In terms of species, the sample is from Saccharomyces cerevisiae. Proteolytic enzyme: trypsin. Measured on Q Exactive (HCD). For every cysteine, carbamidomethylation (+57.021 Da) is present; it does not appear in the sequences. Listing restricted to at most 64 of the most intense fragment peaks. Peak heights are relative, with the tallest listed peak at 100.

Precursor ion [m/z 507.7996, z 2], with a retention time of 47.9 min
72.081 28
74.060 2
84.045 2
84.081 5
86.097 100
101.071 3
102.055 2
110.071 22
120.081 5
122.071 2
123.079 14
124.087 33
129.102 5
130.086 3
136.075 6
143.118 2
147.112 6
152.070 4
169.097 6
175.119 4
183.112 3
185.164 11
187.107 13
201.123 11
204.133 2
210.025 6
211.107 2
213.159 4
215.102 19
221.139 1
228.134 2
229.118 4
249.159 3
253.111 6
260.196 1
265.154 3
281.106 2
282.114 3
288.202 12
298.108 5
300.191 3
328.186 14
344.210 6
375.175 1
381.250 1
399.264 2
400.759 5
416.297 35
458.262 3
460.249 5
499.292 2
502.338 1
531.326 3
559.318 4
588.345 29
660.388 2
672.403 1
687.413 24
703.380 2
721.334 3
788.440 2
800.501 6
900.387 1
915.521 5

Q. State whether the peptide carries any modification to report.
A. No, nothing to report.

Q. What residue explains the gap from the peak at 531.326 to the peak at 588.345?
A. Observed 57.019, residue mass 57.021, matched to glycine (G).

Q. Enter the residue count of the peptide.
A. The peptide has 9 residues.

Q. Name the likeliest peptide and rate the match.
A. VDIVGDIRK, very high

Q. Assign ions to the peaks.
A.
| m/z | ion |
|---|---|
| 147.112 | y1 |
| 416.297 | y3 |
| 531.326 | y4 |
| 588.345 | y5 |
| 687.413 | y6 |
| 344.210 | y6 2+ |
| 800.501 | y7 |
| 915.521 | y8 |
| 458.262 | y8 2+ |
| 215.102 | b2 |
| 328.186 | b3 |
| 129.102 | y1-H2O |
| 130.086 | y1-NH3 |
| 187.107 | a2 |
| 300.191 | a3 |
| 185.164 | int. IV-CO |
| 201.123 | int. DI-CO |
| 213.159 | int. IV |
| 229.118 | int. DI |
| 72.081 | imm(V) |
| 84.081 | imm(K-NH3) |
| 86.097 | imm(L/I) |

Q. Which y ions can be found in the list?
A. y1, y3, y4, y5, y6, y7 and y8.

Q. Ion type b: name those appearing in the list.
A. b2 and b3.